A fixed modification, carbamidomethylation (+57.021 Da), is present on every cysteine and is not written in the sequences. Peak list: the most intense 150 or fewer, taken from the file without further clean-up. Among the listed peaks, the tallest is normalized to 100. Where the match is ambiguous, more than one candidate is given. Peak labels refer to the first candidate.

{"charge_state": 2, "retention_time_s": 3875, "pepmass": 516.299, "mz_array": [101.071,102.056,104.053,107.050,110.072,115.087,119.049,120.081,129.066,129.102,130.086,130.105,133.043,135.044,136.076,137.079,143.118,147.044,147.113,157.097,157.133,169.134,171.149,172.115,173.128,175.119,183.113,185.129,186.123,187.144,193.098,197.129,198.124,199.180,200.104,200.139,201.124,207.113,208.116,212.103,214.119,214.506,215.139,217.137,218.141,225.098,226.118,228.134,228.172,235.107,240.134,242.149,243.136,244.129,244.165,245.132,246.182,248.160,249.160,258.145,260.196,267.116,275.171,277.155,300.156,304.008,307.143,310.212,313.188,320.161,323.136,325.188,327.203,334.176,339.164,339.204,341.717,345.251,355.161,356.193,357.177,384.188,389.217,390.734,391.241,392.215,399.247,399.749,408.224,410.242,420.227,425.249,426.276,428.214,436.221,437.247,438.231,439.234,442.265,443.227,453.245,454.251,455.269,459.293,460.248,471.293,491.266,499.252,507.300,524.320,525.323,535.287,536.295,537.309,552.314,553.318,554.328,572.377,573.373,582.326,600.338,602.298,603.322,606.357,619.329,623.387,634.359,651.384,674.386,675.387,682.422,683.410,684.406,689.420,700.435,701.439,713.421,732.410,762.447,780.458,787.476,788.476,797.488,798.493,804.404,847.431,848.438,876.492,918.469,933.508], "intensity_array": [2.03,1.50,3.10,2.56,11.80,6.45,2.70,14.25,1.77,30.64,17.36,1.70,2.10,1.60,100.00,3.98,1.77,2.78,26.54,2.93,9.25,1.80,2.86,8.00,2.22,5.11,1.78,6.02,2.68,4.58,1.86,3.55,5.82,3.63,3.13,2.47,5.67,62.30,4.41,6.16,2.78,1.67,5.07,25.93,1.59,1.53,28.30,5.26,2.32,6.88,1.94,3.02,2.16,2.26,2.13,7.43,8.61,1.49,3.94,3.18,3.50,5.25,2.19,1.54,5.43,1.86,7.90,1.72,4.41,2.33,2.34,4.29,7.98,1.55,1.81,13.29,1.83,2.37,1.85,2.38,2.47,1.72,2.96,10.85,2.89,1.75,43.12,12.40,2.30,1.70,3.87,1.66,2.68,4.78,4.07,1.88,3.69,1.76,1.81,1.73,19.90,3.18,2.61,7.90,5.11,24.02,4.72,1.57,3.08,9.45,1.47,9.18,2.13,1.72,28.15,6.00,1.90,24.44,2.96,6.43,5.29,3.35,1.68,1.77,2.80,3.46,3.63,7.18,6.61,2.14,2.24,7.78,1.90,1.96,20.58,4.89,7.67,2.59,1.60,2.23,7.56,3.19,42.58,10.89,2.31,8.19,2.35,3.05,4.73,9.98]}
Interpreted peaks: y_1 147.113, y_2 246.182, y_3 345.251, y_4 459.293, y_5 572.377, y_6 700.435, y_7 797.488, y_7++ 399.247, b_2 235.107, y_1-H2O 129.102, y_1-NH3 130.086, y_2-H2O 228.172, y_4-NH3 442.265, y_6-NH3 683.410, y_7-NH3 780.458, y_7-NH3++ 390.734, a_2 207.113, internal NV-CO 186.123, internal PQ-CO 198.124, internal LN-CO 200.139, internal NV 214.119, internal PQ 226.118, internal LN 228.134, internal QL 242.149, internal NVV 313.188, internal LNV 327.203, internal PQL 339.204, internal QLN 356.193, internal PQLN 453.245, internal PQLNV 552.314, internal PQLNVV 651.384, immonium Q 101.071, immonium Y 136.076, y_1-H2O iso1 130.105, immonium Y iso1 137.079, a_2 iso1 208.116, y_7++ iso1 399.749, internal PQLN iso1 454.251, internal PQLNV iso1 553.318, y_6 iso1 701.439, y_7 iso1 798.493
Top candidate: AYPQLNVVK
Estimated probability: 99%
PTMs: none
Chemical formula: C48H78N12O13
Calculated mass: 1030.5811 Da
Explained intensity: 58%
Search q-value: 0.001
Stretches of unproven order: A1-Y2
Looks chimeric with: LADIQALCK/2 at m/z 516.28, with b_2 185.129, b_3 300.156, y_2 307.143, y_3 420.227, y_4 491.266, y_6 732.410, y_7 847.431, y_8 918.469

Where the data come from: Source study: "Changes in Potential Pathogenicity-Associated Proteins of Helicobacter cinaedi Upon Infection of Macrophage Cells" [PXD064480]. Taxonomy: Helicobacter cinaedi CCUG 18818 = ATCC BAA-847. Sample conditions: strain: ATCC BAA-847. The digestion used trypsin. Measured on Q Exactive HF.